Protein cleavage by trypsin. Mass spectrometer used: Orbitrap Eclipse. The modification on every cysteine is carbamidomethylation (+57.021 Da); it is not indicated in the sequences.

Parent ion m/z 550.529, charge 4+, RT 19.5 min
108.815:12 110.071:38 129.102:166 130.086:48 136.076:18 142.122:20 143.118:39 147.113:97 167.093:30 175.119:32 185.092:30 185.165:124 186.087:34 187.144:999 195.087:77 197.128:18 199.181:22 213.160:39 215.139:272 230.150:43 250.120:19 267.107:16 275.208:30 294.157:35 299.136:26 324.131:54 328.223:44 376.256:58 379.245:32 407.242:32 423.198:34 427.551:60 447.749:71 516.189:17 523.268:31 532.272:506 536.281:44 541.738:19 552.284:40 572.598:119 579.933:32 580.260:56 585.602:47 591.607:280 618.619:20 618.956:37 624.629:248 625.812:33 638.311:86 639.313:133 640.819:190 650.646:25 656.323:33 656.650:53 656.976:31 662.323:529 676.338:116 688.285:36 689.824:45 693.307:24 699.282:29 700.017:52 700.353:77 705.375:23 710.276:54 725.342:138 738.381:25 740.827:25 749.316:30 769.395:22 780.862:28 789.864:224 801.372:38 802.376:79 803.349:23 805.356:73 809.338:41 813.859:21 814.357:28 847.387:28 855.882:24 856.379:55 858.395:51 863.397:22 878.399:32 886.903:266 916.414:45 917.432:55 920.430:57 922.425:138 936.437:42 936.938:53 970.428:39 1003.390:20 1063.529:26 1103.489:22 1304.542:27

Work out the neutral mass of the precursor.
Subtract 1.00728 from the m/z and multiply the result by 4: 2198.087 Da.

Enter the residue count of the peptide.
Number of residues: 20.

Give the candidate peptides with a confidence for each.
TLLVGHEAEADSRDEAETKK
Match confidence: secure

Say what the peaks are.
110.071 (imm H), 129.102 (y1-18), 130.086 (y1-17), 147.113 (y1), 167.093 (internal-GH-28), 185.165 (internal-LV-28), 187.144 (a2), 195.087 (internal-GH), 197.128 (b2-18), 213.160 (internal-LV), 215.139 (b2), 230.150 (internal-TK), 267.107 (internal-HE), 275.208 (y2), 294.157 (internal-VGH), 324.131 (internal-GHE), 328.223 (b3), 376.256 (y3), 407.242 (internal-LVGH), 423.198 (internal-VGHE), 523.268 (y9-18(2+)), 532.272 (y9(2+)), 572.598 (y15(3+)), 591.607 (y16(3+)), 624.629 (y17(3+)), 662.323 (y18(3+)), 689.824 (y12(2+)), 700.017 (y19(3+)), 700.353 (y19(3+) isotope), 705.375 (y6), 725.342 (y13(2+)), 780.862 (y14-18(2+)), 789.864 (y14(2+)), 858.395 (y15(2+)), 878.399 (y16-17(2+)), 886.903 (y16(2+)), 936.437 (y17(2+)), 936.938 (y17(2+) isotope), 1063.529 (y9)

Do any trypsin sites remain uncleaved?
2 in total, after R13 and K19.

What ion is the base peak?
Identity of m/z 187.144: a2 - the first 2 residues (TL), charge 1+, minus CO.